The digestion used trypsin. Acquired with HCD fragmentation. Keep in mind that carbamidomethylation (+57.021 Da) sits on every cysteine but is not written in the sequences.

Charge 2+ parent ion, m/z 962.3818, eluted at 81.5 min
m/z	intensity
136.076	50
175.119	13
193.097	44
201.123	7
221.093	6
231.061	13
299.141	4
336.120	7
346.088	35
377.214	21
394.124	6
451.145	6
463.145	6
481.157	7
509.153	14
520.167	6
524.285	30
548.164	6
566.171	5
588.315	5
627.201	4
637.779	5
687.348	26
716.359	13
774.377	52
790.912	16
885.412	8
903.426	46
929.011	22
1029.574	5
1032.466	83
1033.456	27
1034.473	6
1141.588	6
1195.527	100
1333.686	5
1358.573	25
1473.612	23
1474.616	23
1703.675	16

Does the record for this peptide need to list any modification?
Yes, it bears deamidation on N3.

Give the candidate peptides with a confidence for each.
1) GYN[Deamidated]DDYYEESYFTTR, probability 99%

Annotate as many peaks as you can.
- immonium Y, 136.076
- y1, 175.119
- a2, 193.097
- b2, 221.093
- int(N[Deamidated]D), 231.061
- b3, 336.120
- int(N[Deamidated]DD), 346.088
- y3, 377.214
- int(YN[Deamidated]D), 394.124
- b4, 451.145
- int(YN[Deamidated]DD), 509.153
- y4, 524.285
- b5-H2O, 548.164
- b5, 566.171
- y5, 687.348
- y6, 774.377
- y7-H2O, 885.412
- y7, 903.426
- y8, 1032.466
- y9, 1195.527
- y10, 1358.573
- y11, 1473.612
- y11 13C, 1474.616
- y13, 1703.675